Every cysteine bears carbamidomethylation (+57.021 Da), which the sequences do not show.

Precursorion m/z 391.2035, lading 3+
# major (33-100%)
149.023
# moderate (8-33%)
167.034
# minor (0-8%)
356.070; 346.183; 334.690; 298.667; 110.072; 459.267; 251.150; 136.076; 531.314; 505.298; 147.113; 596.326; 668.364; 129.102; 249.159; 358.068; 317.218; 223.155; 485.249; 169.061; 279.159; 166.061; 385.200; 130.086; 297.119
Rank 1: QGQYVHLGGGR
Probability correct: 0.90
Modified residues: none; Monoisotopic mass: 1170.5894 Da; Error: -0.6 ppm; Matched intensity: 14%; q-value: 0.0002; Measured neutral mass: 1170.589 Da; Order not shown by the fragments: Q1-V5, G8-R11
Fragment matches:
* 110.072 = imm(H)
* 136.076 = imm(Y)
* 169.061 = b2-NH3+
* 297.119 = b3-NH3+
* 298.667 = y6++
* 346.183 = y4+
* 385.200 = p-H2O+++
* 459.267 = y5+
* 485.249 = y9-NH3++
* 596.326 = y6+

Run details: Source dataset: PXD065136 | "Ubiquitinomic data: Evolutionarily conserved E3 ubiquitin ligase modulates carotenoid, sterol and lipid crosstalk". Sample: Phaffia rhodozyma. The peptides come from proteins digested with trypsin. Recorded with HCD fragmentation (instrument: Q Exactive HF-X).